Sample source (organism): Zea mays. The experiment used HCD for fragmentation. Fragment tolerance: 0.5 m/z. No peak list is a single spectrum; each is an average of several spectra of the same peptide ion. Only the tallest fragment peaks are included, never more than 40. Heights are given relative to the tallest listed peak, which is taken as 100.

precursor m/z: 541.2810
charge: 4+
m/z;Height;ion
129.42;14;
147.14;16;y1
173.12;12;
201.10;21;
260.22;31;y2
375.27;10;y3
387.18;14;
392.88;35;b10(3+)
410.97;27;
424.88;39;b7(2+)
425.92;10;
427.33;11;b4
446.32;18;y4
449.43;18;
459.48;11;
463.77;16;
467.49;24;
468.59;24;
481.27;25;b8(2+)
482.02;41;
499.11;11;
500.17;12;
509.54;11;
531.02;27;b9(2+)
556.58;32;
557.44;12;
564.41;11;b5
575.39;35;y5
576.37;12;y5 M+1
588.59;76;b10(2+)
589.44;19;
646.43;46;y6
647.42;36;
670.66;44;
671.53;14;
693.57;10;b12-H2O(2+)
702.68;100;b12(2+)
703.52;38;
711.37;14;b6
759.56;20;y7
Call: RAQAHM(+15.99)HLVDLDLAEADIK (prob. 0.99)
Modified residues: oxidation on M6
Molecular formula: C92H152N28O30S
Backbone bonds with an ion: 14 of 18
Stretches of unproven order: R1-A4, L11-D12